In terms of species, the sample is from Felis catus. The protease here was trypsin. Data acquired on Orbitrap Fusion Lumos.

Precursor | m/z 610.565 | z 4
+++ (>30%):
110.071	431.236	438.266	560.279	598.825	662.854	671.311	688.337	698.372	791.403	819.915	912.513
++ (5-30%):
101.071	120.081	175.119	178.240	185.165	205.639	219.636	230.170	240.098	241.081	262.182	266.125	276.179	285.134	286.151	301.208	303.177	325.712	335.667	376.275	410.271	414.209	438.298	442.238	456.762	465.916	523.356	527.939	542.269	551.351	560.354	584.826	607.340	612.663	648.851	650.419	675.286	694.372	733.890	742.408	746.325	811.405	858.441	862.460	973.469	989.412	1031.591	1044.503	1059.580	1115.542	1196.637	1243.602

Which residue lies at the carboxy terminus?
R, that is, arginine.

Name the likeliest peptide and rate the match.
[TMT6plex]-AHIVFDFHQAADGIQEQQR, probability 0.99

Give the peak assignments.
101.071 imm. Q; 110.071 imm. H; 120.081 imm. F; 175.119 y1; 219.636 b2++; 230.170 cleaved tag; 266.125 internal HQ; 276.179 b3++; 285.134 internal FH; 286.151 y2-NH3; 301.208 b1; 303.177 y2; 325.712 b4++; 335.667 y5-H2O++; 410.271 a2; 414.209 y3-NH3; 431.236 y3; 438.266 b2; 442.238 b9+++; 456.762 b6++; 465.916 b10+++; 523.356 a3; 527.939 b12+++; 542.269 y4-H2O; 551.351 b3; 560.279 y4; 598.825 b8++; 650.419 b4; 662.854 b9++; 671.311 y5-NH3; 688.337 y5; 698.372 b10++; 733.890 b11++; 791.403 b12++; 811.405 b13-NH3++; 819.915 b13++; 858.441 y7; 912.513 b6; 973.469 y8; 1031.591 a7; 1044.503 y9; 1059.580 b7; 1115.542 y10; 1196.637 b8; 1243.602 y11

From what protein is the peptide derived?
Adenylosuccinate synthetase isozyme 2 (ADSS2, A0ABI7WL55), residues 133 to 151.

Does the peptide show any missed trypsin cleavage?
No missed cleavages.

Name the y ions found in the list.
y1, y2, y3, y4, y5, y7, y8, y9, y10 and y11.